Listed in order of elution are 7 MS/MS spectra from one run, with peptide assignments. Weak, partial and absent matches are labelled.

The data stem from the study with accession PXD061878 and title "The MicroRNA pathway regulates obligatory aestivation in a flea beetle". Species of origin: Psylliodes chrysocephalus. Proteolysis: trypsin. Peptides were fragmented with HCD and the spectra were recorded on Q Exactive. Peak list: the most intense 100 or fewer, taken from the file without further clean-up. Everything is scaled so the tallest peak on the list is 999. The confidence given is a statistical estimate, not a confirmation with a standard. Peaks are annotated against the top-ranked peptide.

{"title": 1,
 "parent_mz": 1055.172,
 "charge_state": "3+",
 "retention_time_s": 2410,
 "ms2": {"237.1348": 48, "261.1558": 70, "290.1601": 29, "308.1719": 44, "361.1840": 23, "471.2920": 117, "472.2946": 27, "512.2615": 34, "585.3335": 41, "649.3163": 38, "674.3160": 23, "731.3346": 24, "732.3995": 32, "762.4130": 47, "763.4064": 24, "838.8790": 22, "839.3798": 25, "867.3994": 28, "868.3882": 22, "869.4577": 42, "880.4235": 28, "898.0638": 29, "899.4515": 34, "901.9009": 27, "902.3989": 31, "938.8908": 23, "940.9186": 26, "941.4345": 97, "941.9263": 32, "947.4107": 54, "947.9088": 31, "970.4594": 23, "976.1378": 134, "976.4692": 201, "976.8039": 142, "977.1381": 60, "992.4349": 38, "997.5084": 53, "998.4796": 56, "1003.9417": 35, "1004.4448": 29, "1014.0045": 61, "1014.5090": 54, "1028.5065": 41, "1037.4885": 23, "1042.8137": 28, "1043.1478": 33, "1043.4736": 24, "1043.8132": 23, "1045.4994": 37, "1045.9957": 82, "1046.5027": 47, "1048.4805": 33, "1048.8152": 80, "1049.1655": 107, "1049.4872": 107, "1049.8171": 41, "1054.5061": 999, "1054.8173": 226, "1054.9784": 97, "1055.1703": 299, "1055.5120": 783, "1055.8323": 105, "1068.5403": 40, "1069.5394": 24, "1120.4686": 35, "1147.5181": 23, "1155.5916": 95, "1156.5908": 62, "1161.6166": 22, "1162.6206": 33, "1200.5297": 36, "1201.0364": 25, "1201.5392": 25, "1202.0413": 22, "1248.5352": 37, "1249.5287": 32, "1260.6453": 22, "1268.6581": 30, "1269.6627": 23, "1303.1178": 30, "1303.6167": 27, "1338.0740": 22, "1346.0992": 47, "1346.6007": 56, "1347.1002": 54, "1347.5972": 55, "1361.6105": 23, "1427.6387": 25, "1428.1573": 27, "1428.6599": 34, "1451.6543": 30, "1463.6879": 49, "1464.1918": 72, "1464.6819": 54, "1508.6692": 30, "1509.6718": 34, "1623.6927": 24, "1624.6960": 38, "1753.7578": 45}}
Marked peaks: 261.1558 -> y2; 290.1601 -> b3-H2O; 308.1719 -> b3; 471.2920 -> y4; 472.2946 -> y4 M+1; 512.2615 -> b5; 585.3335 -> y5; 649.3163 -> b6; 674.3160 -> b12²⁺; 731.3346 -> b13²⁺; 732.3995 -> y6; 762.4130 -> b7; 838.8790 -> b15²⁺; 839.3798 -> b15²⁺ M+1; 867.3994 -> b16²⁺; 869.4577 -> y7; 899.4515 -> b8; 938.8908 -> b17-NH3²⁺; 947.4107 -> b17²⁺; 947.9088 -> b17²⁺ M+1; 997.5084 -> y9; 1003.9417 -> b18²⁺; 1004.4448 -> b18²⁺ M+1; 1028.5065 -> b9; 1048.4805 -> parent-H2O³⁺; 1048.8152 -> parent-NH3³⁺; 1068.5403 -> y10; 1069.5394 -> y10 M+1; 1155.5916 -> y11; 1156.5908 -> y11 M+1; 1200.5297 -> y22²⁺; 1201.0364 -> y22²⁺ M+1; 1201.5392 -> y22²⁺ M+2; 1202.0413 -> y22²⁺ M+3; 1268.6581 -> y12; 1269.6627 -> y12 M+1; 1346.0992 -> b25²⁺; 1346.6007 -> b25²⁺ M+1; 1347.1002 -> b25²⁺ M+2; 1347.5972 -> b25²⁺ M+3; 1427.6387 -> y26²⁺
Best hit: GLHGFHIHEFGDNTNGC[Carbamidomethyl]ISAGAHFNPLNK picked at isotope +2 (confidence 90%)

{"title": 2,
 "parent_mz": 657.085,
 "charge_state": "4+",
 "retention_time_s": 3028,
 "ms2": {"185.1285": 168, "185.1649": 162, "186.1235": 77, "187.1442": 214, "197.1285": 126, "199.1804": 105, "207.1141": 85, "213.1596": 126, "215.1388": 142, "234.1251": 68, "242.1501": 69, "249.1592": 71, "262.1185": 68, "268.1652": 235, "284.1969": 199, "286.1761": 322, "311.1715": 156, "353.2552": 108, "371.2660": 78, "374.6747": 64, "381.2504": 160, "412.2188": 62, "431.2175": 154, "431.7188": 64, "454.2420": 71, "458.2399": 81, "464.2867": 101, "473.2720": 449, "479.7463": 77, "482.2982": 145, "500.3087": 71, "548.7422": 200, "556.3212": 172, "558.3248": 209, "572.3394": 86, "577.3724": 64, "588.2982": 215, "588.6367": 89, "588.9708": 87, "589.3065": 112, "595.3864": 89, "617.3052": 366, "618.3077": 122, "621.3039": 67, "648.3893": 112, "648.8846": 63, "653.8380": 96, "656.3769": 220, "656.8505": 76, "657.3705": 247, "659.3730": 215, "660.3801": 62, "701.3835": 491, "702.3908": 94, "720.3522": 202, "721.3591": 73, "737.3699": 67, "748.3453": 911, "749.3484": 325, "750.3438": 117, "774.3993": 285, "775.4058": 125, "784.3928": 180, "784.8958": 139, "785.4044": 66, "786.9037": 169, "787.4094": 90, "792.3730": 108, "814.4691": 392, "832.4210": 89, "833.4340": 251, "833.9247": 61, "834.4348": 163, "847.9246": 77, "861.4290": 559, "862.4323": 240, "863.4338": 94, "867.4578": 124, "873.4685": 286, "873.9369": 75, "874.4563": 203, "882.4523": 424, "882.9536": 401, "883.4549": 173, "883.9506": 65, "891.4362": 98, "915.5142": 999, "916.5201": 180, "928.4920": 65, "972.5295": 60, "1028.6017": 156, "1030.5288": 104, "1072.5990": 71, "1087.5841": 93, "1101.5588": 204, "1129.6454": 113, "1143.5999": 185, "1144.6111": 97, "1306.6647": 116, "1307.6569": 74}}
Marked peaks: 311.1715 -> int(PVN); 374.6747 -> b6²⁺; 412.2188 -> int(PEGK); 431.2175 -> b7²⁺; 431.7188 -> b7²⁺ M+1; 454.2420 -> b4; 458.2399 -> int(PVNF); 479.7463 -> b8²⁺; 558.3248 -> y5; 589.3065 -> a5; 617.3052 -> b5; 618.3077 -> b5 M+1; 621.3039 -> int(PVNFY); 653.8380 -> y12²⁺; 659.3730 -> y6; 660.3801 -> y6 M+1; 720.3522 -> a6; 721.3591 -> a6 M+1; 748.3453 -> b6; 749.3484 -> b6 M+1; 774.3993 -> y7; 775.4058 -> y7 M+1; 784.3928 -> y14²⁺; 784.8958 -> y14²⁺ M+1; 785.4044 -> y14²⁺ M+2; 833.4340 -> a7; 833.9247 -> y15²⁺; 834.4348 -> a7 M+1; 861.4290 -> b7; 862.4323 -> b7 M+1; 863.4338 -> b7 M+2; 873.4685 -> y8; 873.9369 -> y16-NH3²⁺; 882.4523 -> y16²⁺; 882.9536 -> y16²⁺ M+1; 883.4549 -> y16²⁺ M+2; 883.9506 -> y16²⁺ M+3; 972.5295 -> y9; 1143.5999 -> y11; 1144.6111 -> y11 M+1; 1306.6647 -> y12; 1307.6569 -> y12 M+1
Best hit: ARPEYMLPVNFYGNVVDTPEGKK picked at isotope +1 (confidence 99%)

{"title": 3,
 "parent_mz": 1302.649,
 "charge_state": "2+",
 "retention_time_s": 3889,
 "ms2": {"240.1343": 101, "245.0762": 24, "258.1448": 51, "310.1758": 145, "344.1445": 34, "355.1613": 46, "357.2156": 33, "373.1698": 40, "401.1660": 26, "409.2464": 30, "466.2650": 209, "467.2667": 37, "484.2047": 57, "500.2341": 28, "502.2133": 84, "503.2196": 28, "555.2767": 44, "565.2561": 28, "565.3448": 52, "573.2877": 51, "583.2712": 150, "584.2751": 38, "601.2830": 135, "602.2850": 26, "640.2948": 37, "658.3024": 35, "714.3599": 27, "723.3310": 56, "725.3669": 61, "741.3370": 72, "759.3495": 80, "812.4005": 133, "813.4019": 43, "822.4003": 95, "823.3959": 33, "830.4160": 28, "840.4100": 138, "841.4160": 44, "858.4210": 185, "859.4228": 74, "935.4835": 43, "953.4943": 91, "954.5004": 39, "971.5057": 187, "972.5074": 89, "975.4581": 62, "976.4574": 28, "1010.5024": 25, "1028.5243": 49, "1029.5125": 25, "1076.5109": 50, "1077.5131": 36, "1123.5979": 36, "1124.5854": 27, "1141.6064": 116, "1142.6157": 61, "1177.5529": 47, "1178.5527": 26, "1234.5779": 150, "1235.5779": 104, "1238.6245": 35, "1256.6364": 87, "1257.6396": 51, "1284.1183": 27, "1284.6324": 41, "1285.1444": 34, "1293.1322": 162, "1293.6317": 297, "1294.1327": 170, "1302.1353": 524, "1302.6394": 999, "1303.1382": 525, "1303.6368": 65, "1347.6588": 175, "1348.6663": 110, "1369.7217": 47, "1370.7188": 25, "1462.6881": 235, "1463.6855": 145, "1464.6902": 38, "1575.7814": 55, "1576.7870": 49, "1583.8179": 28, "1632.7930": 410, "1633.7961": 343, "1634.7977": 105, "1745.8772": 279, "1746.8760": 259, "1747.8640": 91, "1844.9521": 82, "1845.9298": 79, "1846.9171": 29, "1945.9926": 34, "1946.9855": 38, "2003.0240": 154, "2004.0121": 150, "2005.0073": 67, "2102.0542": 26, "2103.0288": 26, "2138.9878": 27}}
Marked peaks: 240.1343 -> b2-H2O; 245.0762 -> int(DE); 258.1448 -> b2; 310.1758 -> y2; 344.1445 -> int(DEV); 355.1613 -> b3-H2O; 357.2156 -> int(VGTV); 373.1698 -> b3; 401.1660 -> int(DEVG); 409.2464 -> y3; 466.2650 -> y4; 467.2667 -> y4 M+1; 484.2047 -> b4-H2O; 502.2133 -> b4; 503.2196 -> b4 M+1; 573.2877 -> a5; 583.2712 -> b5-H2O; 584.2751 -> b5-H2O M+1; 601.2830 -> b5; 602.2850 -> b5 M+1; 640.2948 -> b6-H2O; 658.3024 -> b6; 723.3310 -> y13-NH3²⁺; 725.3669 -> y6; 741.3370 -> b7-H2O; 759.3495 -> b7; 812.4005 -> y7; 813.4019 -> y7 M+1; 840.4100 -> b8-H2O; 841.4160 -> b8-H2O M+1; 858.4210 -> b8; 859.4228 -> b8 M+1; 953.4943 -> b9-H2O; 954.5004 -> b9-H2O M+1; 971.5057 -> b9; 972.5074 -> b9 M+1; 975.4581 -> y8; 976.4574 -> y8 M+1; 1010.5024 -> b10-H2O; 1028.5243 -> b10; 1076.5109 -> y9; 1077.5131 -> y9 M+1; 1123.5979 -> b11-H2O; 1124.5854 -> b11-NH3; 1141.6064 -> b11; 1142.6157 -> b11 M+1; 1177.5529 -> y10; 1178.5527 -> y10 M+1; 1234.5779 -> y11; 1235.5779 -> y11 M+1; 1238.6245 -> b12-H2O; 1256.6364 -> b12; 1257.6396 -> b12 M+1; 1293.1322 -> parent-H2O²⁺; 1293.6317 -> parent-NH3²⁺; 1294.1327 -> parent-NH3²⁺ M+1; 1347.6588 -> y12; 1348.6663 -> y12 M+1; 1369.7217 -> b13; 1370.7188 -> b13 M+1; 1462.6881 -> y13; 1463.6855 -> y13 M+1; 1464.6902 -> y13 M+2; 1575.7814 -> y14; 1576.7870 -> y14 M+1; 1632.7930 -> y15; 1633.7961 -> y15 M+1; 1634.7977 -> y15 M+2; 1745.8772 -> y16; 1746.8760 -> y16 M+1; 1844.9521 -> y17; 1945.9926 -> y18; 1946.9855 -> y18 M+1; 2003.0240 -> y19; 2004.0121 -> y19 M+1; 2005.0073 -> y19 M+2
Best hit: EKDEVGTVIGIDLGTTYSC[Carbamidomethyl]VGVYK picked at isotope +1 (confidence 99%)

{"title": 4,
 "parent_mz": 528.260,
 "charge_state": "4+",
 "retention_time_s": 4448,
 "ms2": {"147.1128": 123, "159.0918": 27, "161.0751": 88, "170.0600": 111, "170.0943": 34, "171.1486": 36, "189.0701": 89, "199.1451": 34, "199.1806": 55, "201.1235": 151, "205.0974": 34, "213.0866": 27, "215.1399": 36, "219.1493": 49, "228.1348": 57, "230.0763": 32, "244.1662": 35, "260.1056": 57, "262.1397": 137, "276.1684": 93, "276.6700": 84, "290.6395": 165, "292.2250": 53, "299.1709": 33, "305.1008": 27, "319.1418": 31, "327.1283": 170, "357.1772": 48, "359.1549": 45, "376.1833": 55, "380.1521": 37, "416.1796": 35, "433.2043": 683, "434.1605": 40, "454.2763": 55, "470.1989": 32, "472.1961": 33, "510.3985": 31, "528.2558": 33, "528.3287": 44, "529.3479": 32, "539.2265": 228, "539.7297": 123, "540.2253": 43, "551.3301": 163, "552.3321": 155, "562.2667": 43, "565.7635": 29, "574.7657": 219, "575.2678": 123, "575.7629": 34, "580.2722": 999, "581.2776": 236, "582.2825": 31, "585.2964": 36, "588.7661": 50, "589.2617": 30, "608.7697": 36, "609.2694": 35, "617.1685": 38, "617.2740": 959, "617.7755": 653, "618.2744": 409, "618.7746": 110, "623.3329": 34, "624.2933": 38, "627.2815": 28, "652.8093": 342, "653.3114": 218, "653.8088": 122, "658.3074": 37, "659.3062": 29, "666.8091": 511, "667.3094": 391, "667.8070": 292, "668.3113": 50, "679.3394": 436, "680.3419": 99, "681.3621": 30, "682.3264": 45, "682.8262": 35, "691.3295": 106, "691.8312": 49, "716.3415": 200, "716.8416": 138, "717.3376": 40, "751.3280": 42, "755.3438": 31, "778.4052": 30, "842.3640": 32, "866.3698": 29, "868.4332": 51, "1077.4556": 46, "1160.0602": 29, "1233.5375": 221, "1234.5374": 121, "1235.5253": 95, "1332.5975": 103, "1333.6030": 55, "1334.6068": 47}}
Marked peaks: 147.1128 -> y1; 161.0751 -> a2; 171.1486 -> int(VV-CO); 189.0701 -> b2; 199.1451 -> int(VV); 205.0974 -> int(FG); 213.0866 -> int(PD); 228.1348 -> int(LN); 230.0763 -> int(DN); 260.1056 -> b3; 262.1397 -> y2; 290.6395 -> y5²⁺; 299.1709 -> int(ALN); 319.1418 -> int(FGN); 327.1283 -> int(PDN); 359.1549 -> y3-NH3; 376.1833 -> y3; 416.1796 -> y4-NH3; 433.2043 -> y4; 470.1989 -> b5-NH3; 562.2667 -> y5-H2O; 580.2722 -> y5; 581.2776 -> y5 M+1; 582.2825 -> y5 M+2; 679.3394 -> y6; 680.3419 -> y6 M+1; 751.3280 -> b7; 778.4052 -> y7; 1077.4556 -> b10; 1233.5375 -> b12; 1234.5374 -> b12 M+1; 1332.5975 -> b13; 1333.6030 -> b13 M+1; 1334.6068 -> b13 M+2
Best hit: GMALNLEPDNVGVVVFGNDK with a sodium ion in place of a proton (+21.982 Da); the site is not settled (confidence 90%)

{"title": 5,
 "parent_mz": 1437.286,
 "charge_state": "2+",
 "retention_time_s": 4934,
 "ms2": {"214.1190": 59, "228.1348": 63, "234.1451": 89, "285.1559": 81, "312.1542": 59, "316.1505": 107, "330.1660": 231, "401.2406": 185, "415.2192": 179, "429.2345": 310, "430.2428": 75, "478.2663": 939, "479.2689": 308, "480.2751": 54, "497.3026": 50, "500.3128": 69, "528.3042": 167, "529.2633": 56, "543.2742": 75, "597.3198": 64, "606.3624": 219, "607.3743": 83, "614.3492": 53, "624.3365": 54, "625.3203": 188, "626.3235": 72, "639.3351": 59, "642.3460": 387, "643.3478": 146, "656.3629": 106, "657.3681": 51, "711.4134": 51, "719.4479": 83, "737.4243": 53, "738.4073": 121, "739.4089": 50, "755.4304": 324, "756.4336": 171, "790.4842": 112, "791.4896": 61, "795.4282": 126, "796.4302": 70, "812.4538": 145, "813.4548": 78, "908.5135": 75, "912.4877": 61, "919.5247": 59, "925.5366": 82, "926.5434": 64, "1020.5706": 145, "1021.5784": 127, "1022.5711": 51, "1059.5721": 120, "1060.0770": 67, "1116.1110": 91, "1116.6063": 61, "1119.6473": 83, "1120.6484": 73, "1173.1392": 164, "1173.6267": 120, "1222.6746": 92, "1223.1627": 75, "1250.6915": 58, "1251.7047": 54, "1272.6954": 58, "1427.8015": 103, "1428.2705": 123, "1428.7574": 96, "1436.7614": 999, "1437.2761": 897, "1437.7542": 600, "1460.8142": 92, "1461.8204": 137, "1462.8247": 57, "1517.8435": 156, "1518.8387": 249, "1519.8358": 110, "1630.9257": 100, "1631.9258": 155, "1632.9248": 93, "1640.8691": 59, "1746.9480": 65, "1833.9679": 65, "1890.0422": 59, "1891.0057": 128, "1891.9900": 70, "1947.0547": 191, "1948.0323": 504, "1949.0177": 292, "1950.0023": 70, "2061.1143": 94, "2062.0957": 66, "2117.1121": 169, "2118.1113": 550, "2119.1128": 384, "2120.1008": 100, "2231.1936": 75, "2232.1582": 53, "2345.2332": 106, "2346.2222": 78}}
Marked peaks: 214.1190 -> int(VN); 228.1348 -> int(NI); 234.1451 -> y2; 285.1559 -> int(NIG); 312.1542 -> b3-H2O; 316.1505 -> int(TDV); 330.1660 -> b3; 401.2406 -> a4; 415.2192 -> int(TDVV); 429.2345 -> b4; 478.2663 -> y4; 479.2689 -> y4 M+1; 480.2751 -> y4 M+2; 528.3042 -> b5; 606.3624 -> y5; 614.3492 -> a6; 624.3365 -> b6-H2O; 625.3203 -> b6-NH3; 626.3235 -> b6-NH3 M+1; 642.3460 -> b6; 643.3478 -> b6 M+1; 719.4479 -> y6; 737.4243 -> b7-H2O; 738.4073 -> b7-NH3; 739.4089 -> b7-NH3 M+1; 755.4304 -> b7; 756.4336 -> b7 M+1; 790.4842 -> y7; 791.4896 -> y7 M+1; 795.4282 -> b8-NH3; 796.4302 -> b8-NH3 M+1; 812.4538 -> b8; 813.4548 -> b8 M+1; 908.5135 -> b9-NH3; 919.5247 -> y8; 925.5366 -> b9; 926.5434 -> b9 M+1; 1020.5706 -> y9; 1021.5784 -> y9 M+1; 1119.6473 -> y10; 1120.6484 -> y10 M+1; 1250.6915 -> y11; 1251.7047 -> y11 M+1; 1460.8142 -> y13; 1461.8204 -> y13 M+1; 1462.8247 -> y13 M+2; 1517.8435 -> y14; 1518.8387 -> y14 M+1; 1519.8358 -> y14 M+2; 1630.9257 -> y15; 1631.9258 -> y15 M+1; 1632.9248 -> y15 M+2; 1833.9679 -> b19-H2O
Best hit: ITDVVNIGIGGSDLGPLMVTEALKPFSK picked at isotope +2 (confidence 99%)

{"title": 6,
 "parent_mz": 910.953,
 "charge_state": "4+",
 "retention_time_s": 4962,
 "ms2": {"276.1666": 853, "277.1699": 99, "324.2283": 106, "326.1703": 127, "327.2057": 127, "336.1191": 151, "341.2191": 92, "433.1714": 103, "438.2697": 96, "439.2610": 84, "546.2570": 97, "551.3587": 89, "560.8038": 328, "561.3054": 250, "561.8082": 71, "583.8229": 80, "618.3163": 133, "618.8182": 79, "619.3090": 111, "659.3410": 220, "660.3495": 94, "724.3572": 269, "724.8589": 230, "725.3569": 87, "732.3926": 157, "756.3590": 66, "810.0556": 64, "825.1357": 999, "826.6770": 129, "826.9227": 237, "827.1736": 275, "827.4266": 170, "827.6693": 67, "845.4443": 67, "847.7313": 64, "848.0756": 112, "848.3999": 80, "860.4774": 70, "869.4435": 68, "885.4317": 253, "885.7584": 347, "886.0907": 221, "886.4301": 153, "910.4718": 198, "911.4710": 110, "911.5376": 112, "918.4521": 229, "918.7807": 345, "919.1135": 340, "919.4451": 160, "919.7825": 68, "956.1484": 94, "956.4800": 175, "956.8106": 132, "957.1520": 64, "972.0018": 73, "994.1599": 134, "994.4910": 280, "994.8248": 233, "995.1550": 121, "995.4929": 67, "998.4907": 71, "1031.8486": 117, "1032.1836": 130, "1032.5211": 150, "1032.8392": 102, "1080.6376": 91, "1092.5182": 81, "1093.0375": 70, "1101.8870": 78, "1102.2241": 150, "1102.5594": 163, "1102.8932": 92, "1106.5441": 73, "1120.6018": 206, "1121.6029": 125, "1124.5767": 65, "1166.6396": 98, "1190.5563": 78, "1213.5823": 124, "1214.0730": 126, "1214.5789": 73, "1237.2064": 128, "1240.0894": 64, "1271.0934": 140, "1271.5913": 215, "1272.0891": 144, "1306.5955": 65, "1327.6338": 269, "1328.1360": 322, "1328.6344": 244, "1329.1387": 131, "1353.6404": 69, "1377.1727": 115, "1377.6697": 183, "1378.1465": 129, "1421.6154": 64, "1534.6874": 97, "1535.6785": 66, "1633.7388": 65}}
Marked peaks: 276.1666 -> y2; 277.1699 -> y2 M+1; 324.2283 -> int(PLL); 326.1703 -> int(DPL); 327.2057 -> int(NLV); 336.1191 -> b3; 341.2191 -> int(LLN); 433.1714 -> b4; 438.2697 -> int(PLLN); 546.2570 -> b5; 551.3587 -> int(PLLNL); 560.8038 -> y9²⁺; 561.3054 -> y9²⁺ M+1; 561.8082 -> y9²⁺ M+2; 618.3163 -> y10²⁺; 618.8182 -> y10²⁺ M+1; 619.3090 -> y5; 659.3410 -> b6; 660.3495 -> b6 M+1; 724.3572 -> y12²⁺; 724.8589 -> y12²⁺ M+1; 725.3569 -> y12²⁺ M+2; 732.3926 -> y6; 756.3590 -> b7-NH3; 826.6770 -> y28⁴⁺; 826.9227 -> y28⁴⁺ M+1; 827.1736 -> y28⁴⁺ M+2; 827.4266 -> y28⁴⁺ M+3; 847.7313 -> y21³⁺; 860.4774 -> y7; 869.4435 -> b8-NH3; 885.4317 -> y22³⁺; 885.7584 -> y22³⁺ M+1; 886.0907 -> y22³⁺ M+2; 886.4301 -> y22³⁺ M+3; 918.4521 -> y23³⁺; 918.7807 -> y23³⁺ M+1; 919.1135 -> y23³⁺ M+2; 919.4451 -> y23³⁺ M+3; 956.1484 -> y24³⁺; 956.4800 -> y24³⁺ M+1; 956.8106 -> y24³⁺ M+2; 957.1520 -> y24³⁺ M+3; 994.1599 -> y25³⁺; 994.4910 -> y25³⁺ M+1; 994.8248 -> y25³⁺ M+2; 995.1550 -> y25³⁺ M+3; 1031.8486 -> y26³⁺; 1032.1836 -> y26³⁺ M+1; 1032.5211 -> y26³⁺ M+2; 1101.8870 -> y28³⁺; 1102.2241 -> y28³⁺ M+1; 1102.5594 -> y28³⁺ M+2; 1102.8932 -> y28³⁺ M+3; 1120.6018 -> y9; 1121.6029 -> y9 M+1; 1213.5823 -> y20²⁺; 1271.0934 -> y21²⁺; 1271.5913 -> y21²⁺ M+1; 1272.0891 -> y21²⁺ M+2; 1327.6338 -> y22²⁺; 1328.1360 -> y22²⁺ M+1; 1328.6344 -> y22²⁺ M+2; 1329.1387 -> y22²⁺ M+3; 1377.1727 -> y23²⁺; 1377.6697 -> y23²⁺ M+1
Best hit: GYDPLLNLVLDNTSEYLRDPDDPYKLVEDTR picked at isotope +2 (confidence 98%)

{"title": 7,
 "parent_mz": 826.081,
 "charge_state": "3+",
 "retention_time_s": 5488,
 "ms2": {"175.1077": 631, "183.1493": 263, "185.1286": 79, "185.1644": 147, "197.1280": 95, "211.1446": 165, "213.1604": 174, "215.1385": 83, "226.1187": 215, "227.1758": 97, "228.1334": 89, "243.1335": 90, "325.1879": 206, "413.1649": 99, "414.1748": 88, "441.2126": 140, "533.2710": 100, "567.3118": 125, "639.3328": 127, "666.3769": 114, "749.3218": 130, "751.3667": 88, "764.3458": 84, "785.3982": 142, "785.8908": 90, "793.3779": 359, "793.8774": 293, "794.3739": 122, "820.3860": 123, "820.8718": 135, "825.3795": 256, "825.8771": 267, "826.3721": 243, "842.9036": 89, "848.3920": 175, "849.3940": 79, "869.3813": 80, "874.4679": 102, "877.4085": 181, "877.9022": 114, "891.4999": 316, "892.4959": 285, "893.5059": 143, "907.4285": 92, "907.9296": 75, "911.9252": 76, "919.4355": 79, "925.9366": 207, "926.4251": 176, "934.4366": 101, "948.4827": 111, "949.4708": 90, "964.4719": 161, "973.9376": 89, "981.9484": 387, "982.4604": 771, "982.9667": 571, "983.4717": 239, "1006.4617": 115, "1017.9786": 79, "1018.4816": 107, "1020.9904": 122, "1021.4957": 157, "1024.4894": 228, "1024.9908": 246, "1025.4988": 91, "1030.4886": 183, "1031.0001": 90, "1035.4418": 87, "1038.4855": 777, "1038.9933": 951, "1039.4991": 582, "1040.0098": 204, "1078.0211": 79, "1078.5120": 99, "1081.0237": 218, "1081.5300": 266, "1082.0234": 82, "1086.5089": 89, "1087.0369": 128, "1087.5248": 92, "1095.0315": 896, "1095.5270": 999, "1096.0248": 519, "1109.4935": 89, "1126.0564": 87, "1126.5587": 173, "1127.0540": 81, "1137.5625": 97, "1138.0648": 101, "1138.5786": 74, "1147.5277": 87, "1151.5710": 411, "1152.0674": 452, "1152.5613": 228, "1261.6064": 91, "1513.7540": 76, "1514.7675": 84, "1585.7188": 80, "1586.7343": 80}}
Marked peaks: 175.1077 -> y2; 226.1187 -> b3; 533.2710 -> b6-NH3; 874.4679 -> b9-NH3; 891.4999 -> b9; 892.4959 -> b9 M+1; 893.5059 -> b9 M+2; 964.4719 -> y9; 1585.7188 -> y14; 1586.7343 -> y14 M+1
Best hit: GPAPLNLEVPPYTYPEEGLLIVG with a calcium ion in place of two protons (+37.947 Da); the site is not settled (confidence 40%)